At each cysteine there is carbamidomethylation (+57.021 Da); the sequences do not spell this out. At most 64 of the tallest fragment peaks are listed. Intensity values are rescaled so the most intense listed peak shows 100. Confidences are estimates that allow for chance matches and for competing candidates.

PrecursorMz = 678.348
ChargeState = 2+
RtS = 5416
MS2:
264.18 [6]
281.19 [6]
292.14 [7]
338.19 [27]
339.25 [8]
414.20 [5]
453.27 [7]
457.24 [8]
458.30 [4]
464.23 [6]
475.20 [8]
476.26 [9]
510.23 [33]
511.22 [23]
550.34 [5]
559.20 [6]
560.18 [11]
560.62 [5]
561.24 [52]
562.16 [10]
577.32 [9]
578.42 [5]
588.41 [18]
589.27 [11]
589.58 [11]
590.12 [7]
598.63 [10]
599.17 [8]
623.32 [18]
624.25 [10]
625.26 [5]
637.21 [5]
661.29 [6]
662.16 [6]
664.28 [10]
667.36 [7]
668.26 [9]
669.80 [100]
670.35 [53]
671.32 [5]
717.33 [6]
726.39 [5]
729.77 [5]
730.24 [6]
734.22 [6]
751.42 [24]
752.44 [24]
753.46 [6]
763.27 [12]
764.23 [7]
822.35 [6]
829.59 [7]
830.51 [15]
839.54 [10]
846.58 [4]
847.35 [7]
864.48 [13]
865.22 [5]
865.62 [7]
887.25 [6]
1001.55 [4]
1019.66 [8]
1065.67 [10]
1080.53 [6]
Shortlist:
#1 QYSLIQLGDYR (near certain, 99%)
Molecular formula: C61H94N16O19 | Calculated monoisotopic mass: 1354.6881 Da | Intensity explained: 24% | Cleavages seen: 7 of 10 | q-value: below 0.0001 | Source protein: Uncharacterized protein (AB1Y20_021938, A0AB34JHC7) | Species: Prymnesium parvum | Observed mass: 1354.681 Da
Fragment ions:
510.23 → y4
338.19 → y2
751.42 → y6
588.41 → b5-NH3
623.32 → y5
864.48 → y7
577.32 → a5
475.20 → b4-NH3
847.35 → y7-NH3
453.27 → y3
292.14 → b2
264.18 → a2
464.23 → a4
1001.55 → b9-NH3

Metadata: The sample originates from Prymnesium parvum. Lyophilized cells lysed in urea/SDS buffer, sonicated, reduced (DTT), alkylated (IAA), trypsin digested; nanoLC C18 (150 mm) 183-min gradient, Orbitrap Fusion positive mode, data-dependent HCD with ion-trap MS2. Experimental condition: strain: 12B1; material: lyophilized cell pellet; extract: tryptic peptides (urea/SDS lysate). Proteins were digested with trypsin. Instrument used: Orbitrap Fusion. Fragmentation used: CID. Fragment tolerance: 0.5 m/z.